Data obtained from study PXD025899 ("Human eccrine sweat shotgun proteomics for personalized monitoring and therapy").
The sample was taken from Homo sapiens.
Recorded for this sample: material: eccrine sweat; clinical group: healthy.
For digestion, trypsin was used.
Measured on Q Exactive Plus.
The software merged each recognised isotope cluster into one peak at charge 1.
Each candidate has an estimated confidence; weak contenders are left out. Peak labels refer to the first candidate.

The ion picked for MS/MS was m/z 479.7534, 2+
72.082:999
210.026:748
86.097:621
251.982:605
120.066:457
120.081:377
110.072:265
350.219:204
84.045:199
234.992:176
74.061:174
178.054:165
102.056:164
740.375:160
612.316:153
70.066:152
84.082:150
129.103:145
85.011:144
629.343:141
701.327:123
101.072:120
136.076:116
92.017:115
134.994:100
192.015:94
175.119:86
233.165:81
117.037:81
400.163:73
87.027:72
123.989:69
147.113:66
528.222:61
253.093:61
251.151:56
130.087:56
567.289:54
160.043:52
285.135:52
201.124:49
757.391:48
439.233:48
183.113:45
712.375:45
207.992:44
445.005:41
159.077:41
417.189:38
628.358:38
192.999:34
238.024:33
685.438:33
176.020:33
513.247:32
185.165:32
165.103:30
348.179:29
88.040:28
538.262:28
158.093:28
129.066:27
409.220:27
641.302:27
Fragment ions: 120.066 is y1, 350.219 is b3, 612.316 is b5, 740.375 is b6, 102.056 is y1-H2O, 201.124 is y2-H2O, 185.165 is a2, 712.375 is a6, 251.151 is internal-LH, 285.135 is internal-HF, 400.163 is internal-HFD, 513.247 is internal-LHFD, 528.222 is internal-HFDQ, 72.082 is imm. V, 74.061 is imm. T, 84.045 is imm. Q-NH3, 86.097 is imm. L/I, 88.040 is imm. D, 101.072 is imm. Q, 110.072 is imm. H, 120.081 is imm. F
Likeliest peptide: VLHFDQVT
Probability: 0.90
Mods: none | Elemental formula: C44H67N11O13 | Monoisotopic mass: 957.4920 Da | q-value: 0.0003 | Measured neutral mass: 957.492 Da | Peptide ends: one end was not made by the enzyme | Order taken from the database: V1-H3, F4-D5